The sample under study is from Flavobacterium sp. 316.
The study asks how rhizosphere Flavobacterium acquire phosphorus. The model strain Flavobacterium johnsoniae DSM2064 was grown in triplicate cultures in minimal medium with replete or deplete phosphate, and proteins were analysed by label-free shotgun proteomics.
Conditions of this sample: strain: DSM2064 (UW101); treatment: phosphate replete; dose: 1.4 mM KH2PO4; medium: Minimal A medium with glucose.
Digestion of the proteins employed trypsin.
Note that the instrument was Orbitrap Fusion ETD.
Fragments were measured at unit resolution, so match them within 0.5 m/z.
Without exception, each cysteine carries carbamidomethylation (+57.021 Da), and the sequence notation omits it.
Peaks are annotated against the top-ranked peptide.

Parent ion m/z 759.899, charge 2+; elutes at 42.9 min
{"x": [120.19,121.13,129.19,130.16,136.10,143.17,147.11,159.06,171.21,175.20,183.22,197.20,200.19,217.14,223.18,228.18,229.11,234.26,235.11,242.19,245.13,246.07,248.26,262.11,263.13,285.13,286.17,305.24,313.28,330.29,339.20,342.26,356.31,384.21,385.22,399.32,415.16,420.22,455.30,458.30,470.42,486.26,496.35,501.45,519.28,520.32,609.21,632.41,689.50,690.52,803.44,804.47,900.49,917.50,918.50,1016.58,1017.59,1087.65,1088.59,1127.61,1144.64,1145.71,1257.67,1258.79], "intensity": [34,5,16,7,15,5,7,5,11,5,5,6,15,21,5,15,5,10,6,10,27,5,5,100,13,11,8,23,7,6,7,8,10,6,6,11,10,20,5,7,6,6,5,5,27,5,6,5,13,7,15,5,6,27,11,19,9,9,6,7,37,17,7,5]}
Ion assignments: 147.11 -> y1 +K, 248.26 -> y2 +T, 305.24 -> y3 +G, 420.22 -> y4 +D, 519.28 -> y5 +V, 632.41 -> y6 +I, 689.50 -> y7 +G, 803.44 -> y8 +N, 917.50 -> y9 +N, 1016.58 -> y10 +V, 1087.65 -> y11 +A, 1144.64 -> y12 +G, 1257.67 -> y13 +I, 262.11 -> b2 +FN, 129.19 -> y1-H2O, 900.49 -> y9-NH3, 1127.61 -> y12-NH3, 245.13 -> b2-NH3, 415.16 -> b4-NH3, 486.26 -> b5-NH3, 234.26 -> a2, 520.32 -> y5 13C, 690.52 -> y7 13C, 804.47 -> y8 13C, 918.50 -> y9 13C, 1017.59 -> y10 13C, 1088.59 -> y11 13C, 1145.71 -> y12 13C, 1258.79 -> y13 13C
Sequence: FNIGAVNNGIVDGTK [confident, 99%]
PTMs: none
Calculated monoisotopic mass: 1517.7838 Da
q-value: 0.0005
Observed mass: 1517.783 Da